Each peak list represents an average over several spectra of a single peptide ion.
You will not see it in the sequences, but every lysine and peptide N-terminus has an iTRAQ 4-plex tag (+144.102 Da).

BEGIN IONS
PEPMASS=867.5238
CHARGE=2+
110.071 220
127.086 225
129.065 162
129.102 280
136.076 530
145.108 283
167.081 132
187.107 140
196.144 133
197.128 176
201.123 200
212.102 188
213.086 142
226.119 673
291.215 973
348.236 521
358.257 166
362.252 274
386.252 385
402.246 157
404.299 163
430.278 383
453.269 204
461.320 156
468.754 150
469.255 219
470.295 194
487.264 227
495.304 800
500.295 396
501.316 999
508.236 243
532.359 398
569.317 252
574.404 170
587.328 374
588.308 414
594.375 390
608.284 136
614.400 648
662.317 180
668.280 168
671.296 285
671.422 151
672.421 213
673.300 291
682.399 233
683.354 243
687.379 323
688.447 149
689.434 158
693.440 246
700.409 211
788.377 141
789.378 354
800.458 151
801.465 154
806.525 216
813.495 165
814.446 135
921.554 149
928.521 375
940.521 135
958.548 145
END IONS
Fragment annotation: {"intact tag": 145.108, "y1": 291.215, "y2": 348.236, "a3": 358.257, "b3": 386.252, "y3": 495.304, "b4": 500.295, "b5-H2O": 569.317, "b5": 587.328, "y4": 594.375, "a6": 672.421, "b6-H2O": 682.399, "y5": 693.440, "b6": 700.409, "y6": 806.525, "b7": 813.495, "y7": 921.554, "b8": 928.521}
Top hit: LGANSLLDIVVFGK
Chance of being right: 0.99
Modifications: only the fixed ones
Formula: C75[13C]6H136N18[15N]2O21
Calculated monoisotopic mass: 1733.0331 Da
Matched intensity: 36%
Stretches of unproven order: L1-A3

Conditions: Sample origin: Plasmodium falciparum. Tandem mass spectra were obtained by HCD.